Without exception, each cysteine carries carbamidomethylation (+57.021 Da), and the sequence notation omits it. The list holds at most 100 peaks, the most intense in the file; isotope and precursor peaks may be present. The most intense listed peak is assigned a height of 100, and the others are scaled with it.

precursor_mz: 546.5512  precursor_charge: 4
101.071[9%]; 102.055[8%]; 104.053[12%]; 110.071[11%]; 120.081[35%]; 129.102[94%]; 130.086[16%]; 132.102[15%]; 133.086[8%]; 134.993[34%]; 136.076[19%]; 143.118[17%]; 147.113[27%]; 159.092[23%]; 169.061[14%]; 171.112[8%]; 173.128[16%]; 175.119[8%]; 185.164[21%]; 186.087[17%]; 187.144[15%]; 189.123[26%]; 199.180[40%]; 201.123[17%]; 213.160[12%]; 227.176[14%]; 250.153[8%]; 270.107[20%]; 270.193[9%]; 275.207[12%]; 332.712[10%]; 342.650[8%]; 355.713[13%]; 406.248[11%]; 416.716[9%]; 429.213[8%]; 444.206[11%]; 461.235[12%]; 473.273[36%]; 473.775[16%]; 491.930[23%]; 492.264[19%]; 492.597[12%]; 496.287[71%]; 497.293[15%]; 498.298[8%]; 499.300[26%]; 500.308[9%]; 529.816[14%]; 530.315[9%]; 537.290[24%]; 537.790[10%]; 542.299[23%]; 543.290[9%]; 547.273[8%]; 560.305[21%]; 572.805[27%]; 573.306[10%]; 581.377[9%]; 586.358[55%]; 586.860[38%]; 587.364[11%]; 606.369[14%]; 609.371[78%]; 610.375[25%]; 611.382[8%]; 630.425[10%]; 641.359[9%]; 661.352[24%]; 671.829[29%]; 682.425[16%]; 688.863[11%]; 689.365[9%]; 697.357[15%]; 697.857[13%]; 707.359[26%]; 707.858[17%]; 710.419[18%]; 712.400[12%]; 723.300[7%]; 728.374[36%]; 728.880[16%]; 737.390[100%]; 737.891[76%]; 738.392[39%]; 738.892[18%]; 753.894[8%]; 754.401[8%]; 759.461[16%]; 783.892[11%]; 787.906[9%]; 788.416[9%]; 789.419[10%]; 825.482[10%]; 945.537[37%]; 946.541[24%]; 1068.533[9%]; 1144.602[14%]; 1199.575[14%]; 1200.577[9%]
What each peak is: 737.390 -> y13^2, 129.102 -> y1-H2O, 609.371 -> b5, 737.891 -> y13^2 13C, 496.287 -> b4, 738.392 -> y13^2 13C2, 147.113 -> y1, 610.375 -> b5 13C, 491.930 -> y13^3, 542.299 -> precursor-NH3^4, 492.264 -> y13^3 13C, 738.892 -> y13^2 13C3, 710.419 -> b6, 682.425 -> a6, 130.086 -> y1-NH3, 497.293 -> b4 13C, 697.357 -> b12^2, 606.369 -> y5, 697.857 -> b12^2 13C, 355.713 -> b6^2, 104.053 -> immonium M, 275.207 -> y2, 492.597 -> y13^3 13C2, 688.863 -> y12^2, 406.248 -> y3, 789.419 -> b14^2, 787.906 -> y14^2, 689.365 -> y12^2 13C, 270.193 -> b2, 581.377 -> a5, 754.401 -> b13^2 13C, 175.119 -> b3-H2O^2, 498.298 -> b4 13C2, 611.382 -> b5 13C2, 753.894 -> b13^2, 102.055 -> immonium E
Leading candidate: RLPELTPAERDDLASIMKK (prob. 0.99)
Chemical formula: C94H163N27O30S
Monoisotopic mass: 2182.1780 Da
Intensity explained: 44%
Observed mass: 2182.176 Da
Order not fixed by the main ion series: R1-L2, P3-E4, A8-D12, S15-I16

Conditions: Biological source: Homo sapiens. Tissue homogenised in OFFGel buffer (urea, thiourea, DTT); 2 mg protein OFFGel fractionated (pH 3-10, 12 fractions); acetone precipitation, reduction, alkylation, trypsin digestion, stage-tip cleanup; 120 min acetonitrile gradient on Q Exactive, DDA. The sample: run type: fraction series; material: ureter tissue; clinical group: healthy; extract: whole tissue protein extract, OFFGel isoelectric focusing prefractionation, tryptic digest; method: Q Exactive, 120 min reversed-phase gradient, DDA; fraction: OFFGel fraction 7. Proteolysis: trypsin. Fragmentation: HCD.